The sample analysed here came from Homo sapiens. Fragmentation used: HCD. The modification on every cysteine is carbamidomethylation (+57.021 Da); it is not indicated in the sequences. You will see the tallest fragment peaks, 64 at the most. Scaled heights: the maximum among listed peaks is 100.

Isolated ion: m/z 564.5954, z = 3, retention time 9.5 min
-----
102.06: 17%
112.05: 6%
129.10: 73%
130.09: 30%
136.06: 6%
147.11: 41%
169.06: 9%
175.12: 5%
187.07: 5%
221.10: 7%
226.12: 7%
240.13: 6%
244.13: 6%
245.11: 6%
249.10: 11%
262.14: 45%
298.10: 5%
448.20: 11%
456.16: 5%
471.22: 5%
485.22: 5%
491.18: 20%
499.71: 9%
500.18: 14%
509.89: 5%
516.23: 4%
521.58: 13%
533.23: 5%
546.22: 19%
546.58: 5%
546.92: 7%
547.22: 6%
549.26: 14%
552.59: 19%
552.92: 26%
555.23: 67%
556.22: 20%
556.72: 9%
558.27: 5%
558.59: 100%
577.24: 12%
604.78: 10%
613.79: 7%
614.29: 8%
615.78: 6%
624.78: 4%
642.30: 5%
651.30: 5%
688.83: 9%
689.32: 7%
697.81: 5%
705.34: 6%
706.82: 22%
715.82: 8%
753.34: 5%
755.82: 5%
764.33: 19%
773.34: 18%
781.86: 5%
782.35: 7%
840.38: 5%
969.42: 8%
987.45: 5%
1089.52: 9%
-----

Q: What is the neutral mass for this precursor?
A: By the relation M = (m/z − 1.00728) × 3, M is 1690.764 Da.

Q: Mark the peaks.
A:
147.11: y1 +K
262.14: y2 +D
448.20: y4 +GE
577.24: y5 +E
705.34: y6 +K
624.78: y10 2+
688.83: y11 2+ +K
781.86: y13 2+ +GE
521.58: y13 3+
187.07: b2 +EG
558.27: b9 2+
651.30: b11 2+ +EG
715.82: b12 2+ +E
773.34: b13 2+ +D
129.10: y1-H2O
130.09: y1-NH3
244.13: y2-H2O
245.11: y2-NH3
615.78: y10-H2O 2+
169.06: b2-H2O
298.10: b3-H2O
840.38: b7-H2O
969.42: b8-H2O
485.22: b8-H2O 2+
549.26: b9-H2O 2+
613.79: b10-H2O 2+
642.30: b11-H2O 2+
706.82: b12-H2O 2+
764.33: b13-H2O 2+
102.06: a1
558.59: parent-H2O 3+
516.23: internal EEEK
614.29: b10-H2O 2+ isotope

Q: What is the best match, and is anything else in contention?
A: EGEKREEEKEGEDK
Confidence: high